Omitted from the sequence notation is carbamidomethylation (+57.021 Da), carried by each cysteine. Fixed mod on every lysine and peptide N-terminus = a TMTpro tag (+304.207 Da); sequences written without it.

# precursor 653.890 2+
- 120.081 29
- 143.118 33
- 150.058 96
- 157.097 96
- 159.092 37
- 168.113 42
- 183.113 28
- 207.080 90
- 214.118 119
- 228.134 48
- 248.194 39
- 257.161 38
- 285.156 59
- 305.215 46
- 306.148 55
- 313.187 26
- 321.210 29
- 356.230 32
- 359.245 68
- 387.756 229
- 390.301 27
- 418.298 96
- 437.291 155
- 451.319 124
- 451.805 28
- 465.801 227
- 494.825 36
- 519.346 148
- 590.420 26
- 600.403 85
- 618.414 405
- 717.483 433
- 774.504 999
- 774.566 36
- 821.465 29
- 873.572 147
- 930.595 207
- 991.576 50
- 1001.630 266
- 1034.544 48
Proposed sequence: ITVVGVGAVGM, very high, 99%
Modified residues: only the fixed ones
Molecular formula: C52[13C]7H104N12[15N]2O16S
Theoretical neutral mass: 1305.7651 Da
Intensity explained: 72%
Bond coverage: 10 of 10
Species: Mus musculus
Observed mass: 1305.765 Da
Termini: one end was not made by the enzyme
Order taken from the database: none
Ion assignments:
| m/z | ion |
|---|---|
| 774.504 | b5+ |
| 717.483 | b4+ |
| 618.414 | b3+ |
| 1001.630 | b8+ |
| 930.595 | b7+ |
| 519.346 | b2+ |
| 873.572 | b6+ |
| 214.118 | internal GVG |
| 157.097 | internal VG |
| 150.058 | y1+ |
| 418.298 | b1+ |
| 207.080 | y2+ |
| 600.403 | b3-H2O+ |
| 285.156 | internal GVGA |
| 306.148 | y3+ |
| 228.134 | internal VGA |
| 305.215 | cleaved tag |
| 390.301 | a1+ |
| 313.187 | internal VGVG |
| 590.420 | a3+ |

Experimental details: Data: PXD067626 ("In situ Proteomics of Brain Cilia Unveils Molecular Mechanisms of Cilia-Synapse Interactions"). The sample comes from Mus musculus. Recorded for this sample: extract: streptavidin-enriched biotinylated proteins; fraction: fraction 8. The digest was prepared with trypsin. Fragmentation = HCD.